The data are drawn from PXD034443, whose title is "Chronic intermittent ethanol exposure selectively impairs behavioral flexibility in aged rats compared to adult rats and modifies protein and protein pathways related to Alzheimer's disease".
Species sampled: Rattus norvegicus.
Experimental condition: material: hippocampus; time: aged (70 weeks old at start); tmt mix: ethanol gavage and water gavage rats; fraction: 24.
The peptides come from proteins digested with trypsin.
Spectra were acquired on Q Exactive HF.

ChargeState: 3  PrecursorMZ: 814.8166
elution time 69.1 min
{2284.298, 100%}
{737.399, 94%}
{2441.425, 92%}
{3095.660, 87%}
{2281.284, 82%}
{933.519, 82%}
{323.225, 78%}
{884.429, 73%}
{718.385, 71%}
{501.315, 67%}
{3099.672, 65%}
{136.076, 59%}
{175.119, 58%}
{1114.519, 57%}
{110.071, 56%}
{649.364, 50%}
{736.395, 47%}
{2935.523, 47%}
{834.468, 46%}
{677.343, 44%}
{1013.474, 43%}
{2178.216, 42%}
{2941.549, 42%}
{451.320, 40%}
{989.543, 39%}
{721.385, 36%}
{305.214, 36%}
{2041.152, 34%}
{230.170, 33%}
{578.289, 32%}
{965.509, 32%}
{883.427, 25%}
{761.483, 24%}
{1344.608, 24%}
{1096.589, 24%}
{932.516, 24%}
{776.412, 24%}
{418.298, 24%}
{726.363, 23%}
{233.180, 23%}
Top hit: [TMTpro]-ILLSHFNWDK[TMTpro]EK[TMTpro]
Confidence: low, 60%
Fragment matches:
| m/z | ion |
|---|---|
| 110.071 | immonium H |
| 305.214 | cleaved tag |
| 418.298 | b1 |
| 451.320 | y1 |
| 649.364 | b8-H2O++ |
Probable second peptide in the scan: [TMTpro]-SWASPVYTETEGTFSSTQR, 3+, precursor 813.40. Ions: y1 175.119, y5 578.289, b4 736.395, y8 883.427, b6 932.516